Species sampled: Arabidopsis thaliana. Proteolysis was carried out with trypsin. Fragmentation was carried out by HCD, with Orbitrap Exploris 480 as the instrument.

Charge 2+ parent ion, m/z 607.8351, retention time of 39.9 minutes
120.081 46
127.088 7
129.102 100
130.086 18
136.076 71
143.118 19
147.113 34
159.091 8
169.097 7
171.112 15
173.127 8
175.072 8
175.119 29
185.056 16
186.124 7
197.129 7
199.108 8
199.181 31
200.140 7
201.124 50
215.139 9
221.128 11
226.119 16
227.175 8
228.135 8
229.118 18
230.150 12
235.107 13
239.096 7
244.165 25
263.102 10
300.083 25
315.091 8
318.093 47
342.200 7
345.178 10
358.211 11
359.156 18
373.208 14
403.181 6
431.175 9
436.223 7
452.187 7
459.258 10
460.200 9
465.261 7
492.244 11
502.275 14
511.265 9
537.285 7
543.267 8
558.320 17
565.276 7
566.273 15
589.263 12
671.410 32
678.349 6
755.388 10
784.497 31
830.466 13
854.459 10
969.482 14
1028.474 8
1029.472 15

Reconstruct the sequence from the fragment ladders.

The neutral mass is 1213.656 Da for the 2+ precursor at m/z 607.8351.

y ions read from the C-terminal end; the starting point is water plus a proton (19.018):
y1 147.113: +128.095 = K
y2 244.165: +97.052 = P
y3 358.211: +114.046 = N
y4 459.258: +101.047 = T
y5 558.320: +99.062 = V
y6 671.410: +113.090 = L/I
y7 784.497: +113.087 = L/I
Delta (MH+ - last y): 430.17 = an open gap

b ladder as read from the N-terminus, with a proton (1.007) as the base:
b 318.093: +317.086 = an open gap
b 431.175: +113.082 = L/I

Combined: (317.086 Da)LLLVTNPK. These steps give only the mass of each gap. L is written for L/I.

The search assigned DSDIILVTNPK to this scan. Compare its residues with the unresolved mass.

DSD weighs 317.086, for the gap of 317.086.
Its calculated mass is 1213.655 Da, and the precursor gives 1213.656.

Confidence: 99%
Labelled peaks: 129.102 y1-H2O | 130.086 y1-NH3 | 147.113 y1 | 175.072 a2 | 185.056 b2-H2O | 244.165 y2 | 300.083 b3-H2O | 318.093 b3 | 342.200 internal-DII | 358.211 y3 | 403.181 a4 | 431.175 b4 | 459.258 y4 | 558.320 y5 | 671.410 y6 | 784.497 y7